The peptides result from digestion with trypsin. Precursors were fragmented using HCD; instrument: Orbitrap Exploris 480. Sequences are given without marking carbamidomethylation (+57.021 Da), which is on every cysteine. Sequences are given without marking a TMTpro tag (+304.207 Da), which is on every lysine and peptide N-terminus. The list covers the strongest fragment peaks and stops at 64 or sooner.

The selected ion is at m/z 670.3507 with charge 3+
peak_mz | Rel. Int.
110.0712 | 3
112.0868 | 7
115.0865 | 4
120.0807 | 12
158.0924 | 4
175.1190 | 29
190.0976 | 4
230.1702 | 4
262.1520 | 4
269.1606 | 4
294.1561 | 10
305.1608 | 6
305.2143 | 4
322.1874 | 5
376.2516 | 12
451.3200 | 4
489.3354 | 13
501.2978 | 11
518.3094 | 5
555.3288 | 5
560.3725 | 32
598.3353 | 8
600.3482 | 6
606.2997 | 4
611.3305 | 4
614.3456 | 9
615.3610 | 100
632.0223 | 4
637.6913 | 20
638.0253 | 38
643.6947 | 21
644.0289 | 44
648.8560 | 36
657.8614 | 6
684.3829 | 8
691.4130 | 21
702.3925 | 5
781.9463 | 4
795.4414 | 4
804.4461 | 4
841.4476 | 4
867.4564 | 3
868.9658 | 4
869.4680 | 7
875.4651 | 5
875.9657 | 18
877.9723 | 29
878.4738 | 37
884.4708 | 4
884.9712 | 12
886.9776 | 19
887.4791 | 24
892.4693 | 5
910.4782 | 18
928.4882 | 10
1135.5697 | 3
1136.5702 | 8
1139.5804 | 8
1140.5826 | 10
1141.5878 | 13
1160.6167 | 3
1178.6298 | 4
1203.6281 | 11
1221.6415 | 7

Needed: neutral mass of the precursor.
Computed: 2008.030 Da. Method: (m/z − 1.00728) × 3.

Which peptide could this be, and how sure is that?
1) ALAMPGRPES[Phospho]PPVFR - 99%

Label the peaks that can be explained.
112.0868	immonium R-NH3
120.0807	immonium F
158.0924	y1-NH3
175.1190	y1
305.1608	y2-NH3
305.2143	whole tag
322.1874	y2
376.2516	b1
489.3354	b2
501.2978	b7++
518.3094	y4
560.3725	b3
598.3353	y5-NH3
614.3456	b9++
615.3610	y5
637.6913	p-H3PO4+++
638.0253	p-H3PO4+++ isotope
648.8560	b10-H3PO4++
684.3829	y6-H3PO4
691.4130	b4
795.4414	b13-H3PO4++
910.4782	y8-H3PO4

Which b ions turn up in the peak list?
b1, b2, b3, b4, b7 and b9.

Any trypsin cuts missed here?
No missed sites.